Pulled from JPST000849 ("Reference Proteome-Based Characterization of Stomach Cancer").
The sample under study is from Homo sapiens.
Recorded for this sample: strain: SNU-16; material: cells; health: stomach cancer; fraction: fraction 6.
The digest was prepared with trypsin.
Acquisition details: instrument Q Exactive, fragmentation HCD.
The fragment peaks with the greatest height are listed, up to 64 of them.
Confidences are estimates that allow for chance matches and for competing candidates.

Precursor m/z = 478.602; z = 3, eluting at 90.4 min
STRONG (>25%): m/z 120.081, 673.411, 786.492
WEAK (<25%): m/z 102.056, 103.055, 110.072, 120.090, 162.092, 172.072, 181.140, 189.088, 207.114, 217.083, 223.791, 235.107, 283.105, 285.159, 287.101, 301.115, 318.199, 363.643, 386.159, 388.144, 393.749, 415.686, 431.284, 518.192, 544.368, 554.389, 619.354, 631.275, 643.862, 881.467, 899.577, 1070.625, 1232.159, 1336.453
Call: FSEGNILELLHR[Label:13C(6)]
Probability correct: 99%
PTMs: a heavy SILAC label on R12; Elemental formula: C58[13C]6H102N18O19; Calculated mass: 1432.7770 Da; Bond coverage: 10 of 11; From protein: Condensin complex subunit 3 (NCAPG, Q9BPX3); Residues: 276-287; Organism: Homo sapiens; Measured neutral mass: 1432.784 Da
Fragment annotation: y1 = 181.14, y2 = 318.20, y3 = 431.28, y4 = 544.37, y5 = 673.41, y6 = 786.49, y6(2+) = 393.75, y7 = 899.58, y9 = 1070.63, y11(2+) = 643.86, b2 = 235.11, b5-NH3 = 518.19, b6-NH3 = 631.28, a2 = 207.11, int(GN) = 172.07, int(SE-CO) = 189.09, int(SE) = 217.08, int(EGN-H2O) = 283.11, int(EGN) = 301.12, int(SEGN) = 388.14, imm(E) = 102.06, imm(H) = 110.07, imm(F) = 120.08